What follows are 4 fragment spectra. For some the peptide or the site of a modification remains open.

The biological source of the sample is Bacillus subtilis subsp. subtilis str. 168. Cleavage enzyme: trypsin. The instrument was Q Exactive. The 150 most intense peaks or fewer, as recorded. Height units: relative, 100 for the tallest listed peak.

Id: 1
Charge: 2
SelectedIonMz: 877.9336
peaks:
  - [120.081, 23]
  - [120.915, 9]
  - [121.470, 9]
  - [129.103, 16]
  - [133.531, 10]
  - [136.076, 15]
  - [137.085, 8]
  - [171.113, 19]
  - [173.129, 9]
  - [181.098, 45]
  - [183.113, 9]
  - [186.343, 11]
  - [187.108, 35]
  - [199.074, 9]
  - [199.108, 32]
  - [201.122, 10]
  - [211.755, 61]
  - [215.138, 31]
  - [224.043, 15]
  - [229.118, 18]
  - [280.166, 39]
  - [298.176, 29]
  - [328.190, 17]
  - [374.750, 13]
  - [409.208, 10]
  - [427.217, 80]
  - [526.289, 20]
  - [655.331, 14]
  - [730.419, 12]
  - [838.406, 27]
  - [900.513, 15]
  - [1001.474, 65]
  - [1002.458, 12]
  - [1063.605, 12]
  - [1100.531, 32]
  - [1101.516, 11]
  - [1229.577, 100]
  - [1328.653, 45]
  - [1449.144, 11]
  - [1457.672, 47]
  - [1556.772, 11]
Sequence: PTVEVEVYTETGAFGR [90%]
Chemical formula: C78H119N19O27
Theoretical neutral mass: 1753.8523 Da
Order not shown by the fragments: P1-T2, T9-R16
Identified fragments: 1229.577 is y11, 427.217 is b4, 1001.474 is y9, 1457.672 is y13, 181.098 is b2-H2O, 1328.653 is y12, 280.166 is b3-H2O, 1100.531 is y10, 199.108 is b2, 298.176 is b3, 838.406 is y8, 120.081 is imm F, 526.289 is b5, 171.113 is a2, 229.118 is internal VE, 136.076 is imm Y, 655.331 is b6, 1556.772 is y14, 409.208 is b4-H2O, 201.122 is internal TV, 173.129 is internal TV-CO, 183.113 is internal TV-H2O

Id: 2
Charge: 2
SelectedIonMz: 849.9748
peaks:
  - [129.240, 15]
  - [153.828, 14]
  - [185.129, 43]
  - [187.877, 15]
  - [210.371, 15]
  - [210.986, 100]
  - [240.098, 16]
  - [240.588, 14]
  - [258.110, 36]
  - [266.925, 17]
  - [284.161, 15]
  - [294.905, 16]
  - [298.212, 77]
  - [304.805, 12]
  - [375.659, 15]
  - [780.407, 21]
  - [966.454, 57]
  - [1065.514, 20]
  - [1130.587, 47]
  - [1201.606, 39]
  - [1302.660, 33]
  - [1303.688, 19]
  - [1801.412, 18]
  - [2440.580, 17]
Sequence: not identified

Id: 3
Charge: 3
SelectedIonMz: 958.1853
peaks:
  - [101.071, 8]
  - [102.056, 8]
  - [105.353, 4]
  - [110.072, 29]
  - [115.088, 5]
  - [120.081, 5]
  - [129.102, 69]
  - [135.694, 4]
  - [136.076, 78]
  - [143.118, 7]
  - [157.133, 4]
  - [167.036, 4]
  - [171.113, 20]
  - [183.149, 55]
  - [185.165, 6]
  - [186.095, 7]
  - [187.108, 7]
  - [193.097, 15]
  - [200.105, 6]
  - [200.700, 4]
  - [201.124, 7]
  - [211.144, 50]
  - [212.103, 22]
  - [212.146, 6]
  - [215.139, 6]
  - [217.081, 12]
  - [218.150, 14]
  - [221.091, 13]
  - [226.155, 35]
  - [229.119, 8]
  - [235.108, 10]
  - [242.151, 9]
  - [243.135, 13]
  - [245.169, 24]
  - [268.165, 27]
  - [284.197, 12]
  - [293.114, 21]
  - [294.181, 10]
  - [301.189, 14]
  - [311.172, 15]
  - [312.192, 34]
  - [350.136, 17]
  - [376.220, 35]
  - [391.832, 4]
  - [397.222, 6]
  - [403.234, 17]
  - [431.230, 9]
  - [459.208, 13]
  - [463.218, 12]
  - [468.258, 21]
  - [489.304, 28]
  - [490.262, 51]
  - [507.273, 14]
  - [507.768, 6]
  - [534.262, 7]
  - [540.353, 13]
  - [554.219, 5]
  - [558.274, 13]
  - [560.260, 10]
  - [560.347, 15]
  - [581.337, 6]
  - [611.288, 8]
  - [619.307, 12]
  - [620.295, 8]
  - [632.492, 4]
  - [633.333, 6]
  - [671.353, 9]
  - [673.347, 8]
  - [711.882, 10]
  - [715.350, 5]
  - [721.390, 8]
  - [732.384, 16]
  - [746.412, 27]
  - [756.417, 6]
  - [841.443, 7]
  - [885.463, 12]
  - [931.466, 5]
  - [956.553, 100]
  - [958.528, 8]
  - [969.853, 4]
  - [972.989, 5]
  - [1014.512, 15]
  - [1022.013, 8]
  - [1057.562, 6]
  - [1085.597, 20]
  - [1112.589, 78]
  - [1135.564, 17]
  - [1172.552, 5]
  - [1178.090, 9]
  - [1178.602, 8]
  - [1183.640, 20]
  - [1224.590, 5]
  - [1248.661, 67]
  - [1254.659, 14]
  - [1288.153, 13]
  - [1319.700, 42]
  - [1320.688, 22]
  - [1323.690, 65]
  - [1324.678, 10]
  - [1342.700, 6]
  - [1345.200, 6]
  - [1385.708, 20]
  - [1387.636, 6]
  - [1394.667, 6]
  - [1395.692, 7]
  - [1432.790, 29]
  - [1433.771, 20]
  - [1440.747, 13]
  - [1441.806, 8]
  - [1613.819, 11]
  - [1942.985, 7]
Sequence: none found

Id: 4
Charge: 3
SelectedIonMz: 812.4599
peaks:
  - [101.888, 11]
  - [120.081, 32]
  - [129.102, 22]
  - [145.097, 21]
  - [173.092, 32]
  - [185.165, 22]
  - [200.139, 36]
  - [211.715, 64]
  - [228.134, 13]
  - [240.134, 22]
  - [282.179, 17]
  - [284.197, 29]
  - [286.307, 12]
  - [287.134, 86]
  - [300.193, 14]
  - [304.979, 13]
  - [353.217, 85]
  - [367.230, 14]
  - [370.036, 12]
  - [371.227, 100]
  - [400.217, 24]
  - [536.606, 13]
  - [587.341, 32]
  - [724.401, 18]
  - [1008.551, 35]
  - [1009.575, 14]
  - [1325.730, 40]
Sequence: TANILLNGSLIGFIGQVHPSLE[Methyl]K [35%]
Identified fragments: 371.227 is internal GSLI, 287.134 is b3, 1325.730 is y12, 200.139 is internal NI-CO, 1008.551 is y9, 120.081 is imm F, 587.341 is y5, 173.092 is b2, 284.197 is internal LIG, 400.217 is b4, 129.102 is y1-H2O, 145.097 is a2, 724.401 is y6, 1009.575 is y19-H2O(2+), 228.134 is internal NI